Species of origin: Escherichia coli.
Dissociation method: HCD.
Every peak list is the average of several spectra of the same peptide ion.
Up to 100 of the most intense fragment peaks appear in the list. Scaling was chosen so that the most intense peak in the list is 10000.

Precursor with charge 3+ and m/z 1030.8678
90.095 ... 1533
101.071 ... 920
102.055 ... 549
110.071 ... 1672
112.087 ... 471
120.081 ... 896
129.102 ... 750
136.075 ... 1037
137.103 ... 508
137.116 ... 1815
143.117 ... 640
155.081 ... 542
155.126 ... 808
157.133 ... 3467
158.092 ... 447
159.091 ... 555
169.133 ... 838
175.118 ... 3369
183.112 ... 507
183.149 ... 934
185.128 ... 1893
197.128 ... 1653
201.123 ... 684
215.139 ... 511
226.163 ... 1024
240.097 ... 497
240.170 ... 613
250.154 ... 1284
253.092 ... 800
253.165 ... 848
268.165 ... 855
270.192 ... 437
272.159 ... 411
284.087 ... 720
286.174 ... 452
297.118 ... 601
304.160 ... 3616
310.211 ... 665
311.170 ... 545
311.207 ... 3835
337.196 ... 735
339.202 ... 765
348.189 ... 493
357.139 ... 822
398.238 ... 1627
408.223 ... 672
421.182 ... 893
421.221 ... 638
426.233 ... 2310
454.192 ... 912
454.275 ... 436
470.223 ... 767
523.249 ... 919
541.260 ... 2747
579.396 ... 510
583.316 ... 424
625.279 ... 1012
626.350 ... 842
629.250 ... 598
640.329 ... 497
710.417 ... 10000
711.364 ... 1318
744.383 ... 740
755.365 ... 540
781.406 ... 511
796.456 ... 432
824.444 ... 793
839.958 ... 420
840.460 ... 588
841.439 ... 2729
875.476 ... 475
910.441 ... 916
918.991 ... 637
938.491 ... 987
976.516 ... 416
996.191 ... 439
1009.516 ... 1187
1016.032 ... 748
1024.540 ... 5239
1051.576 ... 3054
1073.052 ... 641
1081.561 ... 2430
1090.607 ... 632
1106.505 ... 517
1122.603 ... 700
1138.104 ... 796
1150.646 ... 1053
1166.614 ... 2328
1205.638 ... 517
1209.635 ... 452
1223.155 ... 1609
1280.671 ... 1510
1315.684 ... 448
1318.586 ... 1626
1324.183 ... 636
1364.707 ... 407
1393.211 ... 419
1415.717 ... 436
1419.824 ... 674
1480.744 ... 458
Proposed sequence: AIM(cam)ASDLGLNPNSAGSDIRVPLPPLTEER (prob. 98%)
Mods: carbamidomethylation on M3
Elemental formula: C132H220N38O45S
Calculated mass: 3089.5815 Da
From protein: Ribosome-recycling factor (frr, P0A805)
Protein's organism: Escherichia coli
Order not fixed by the main ion series: A1-I2, M3-A4, P11-N12, G15-D17, I18-R19, P21-L22, P24-E27
Labelled peaks:
102.055  immonium E
112.087  immonium R-NH3
157.133  a2
158.092  y1-NH3
169.133  int(VP-CO)
175.118  y1
185.128  b2
197.128  int(VP)
215.139  int(LT)
270.192  int(IR)
304.160  y2
310.211  int(VPL)
398.238  int(LGLN)
421.221  y7++
710.417  y12++
744.383  y6
839.958  y15++
840.460  y15++ isotope
841.439  y7
875.476  y16++
918.991  y17++
1016.032  y19-NH3++
1024.540  y19++
1051.576  y9
1073.052  y20-NH3++
1081.561  y20++
1138.104  y21++
1150.646  y10
1166.614  y22++
1223.155  y23++
1280.671  y24++
1324.183  y25++
1419.824  y12